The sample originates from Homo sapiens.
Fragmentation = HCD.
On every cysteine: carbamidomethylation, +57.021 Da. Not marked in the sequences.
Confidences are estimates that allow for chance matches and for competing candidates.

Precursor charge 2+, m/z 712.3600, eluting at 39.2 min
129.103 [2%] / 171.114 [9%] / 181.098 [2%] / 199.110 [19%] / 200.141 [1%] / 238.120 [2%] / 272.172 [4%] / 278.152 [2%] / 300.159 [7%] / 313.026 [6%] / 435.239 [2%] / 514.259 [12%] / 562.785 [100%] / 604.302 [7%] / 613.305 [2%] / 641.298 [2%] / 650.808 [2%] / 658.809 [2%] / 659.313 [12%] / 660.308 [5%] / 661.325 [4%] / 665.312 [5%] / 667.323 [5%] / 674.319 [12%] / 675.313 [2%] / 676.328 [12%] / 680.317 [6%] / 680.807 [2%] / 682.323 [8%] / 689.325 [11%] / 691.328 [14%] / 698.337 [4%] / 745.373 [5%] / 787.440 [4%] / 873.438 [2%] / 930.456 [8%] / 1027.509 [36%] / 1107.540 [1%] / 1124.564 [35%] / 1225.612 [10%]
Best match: TPTPPGQYFYPR
Estimated confidence: 99%
Modified residues: none; Formula: C68H94N16O18; Precursor mass error: +8.6 ppm; Intensity explained: 68%; Cleavages seen: 8 of 11; From protein: Transcription factor JunB (JUNB, P17275); Protein positions: 102-113; Neutral mass: 1422.705 Da
Interpreted peaks:
129.103 [2%] (?) / 171.114 [9%] (a2+) / 181.098 [2%] (b2-H2O+) / 199.110 [19%] (b2+) / 200.141 [1%] (?) / 238.120 [2%] (?) / 272.172 [4%] (y2+) / 278.152 [2%] (?) / 300.159 [7%] (b3+) / 313.026 [6%] (?) / 435.239 [2%] (y3+) / 514.259 [12%] (y8++) / 562.785 [100%] (y9++) / 604.302 [7%] (y10-H2O++) / 613.305 [2%] (y10++) / 641.298 [2%] (?) / 650.808 [2%] (?) / 658.809 [2%] (?) / 659.313 [12%] (?) / 660.308 [5%] (?) / 661.325 [4%] (?) / 665.312 [5%] (?) / 667.323 [5%] (?) / 674.319 [12%] (?) / 675.313 [2%] (?) / 676.328 [12%] (?) / 680.317 [6%] (?) / 680.807 [2%] (?) / 682.323 [8%] (?) / 689.325 [11%] (?) / 691.328 [14%] (?) / 698.337 [4%] (?) / 745.373 [5%] (y5+) / 787.440 [4%] (?) / 873.438 [2%] (y6+) / 930.456 [8%] (y7+) / 1027.509 [36%] (y8+) / 1107.540 [1%] (y9-NH3+) / 1124.564 [35%] (y9+) / 1225.612 [10%] (y10+)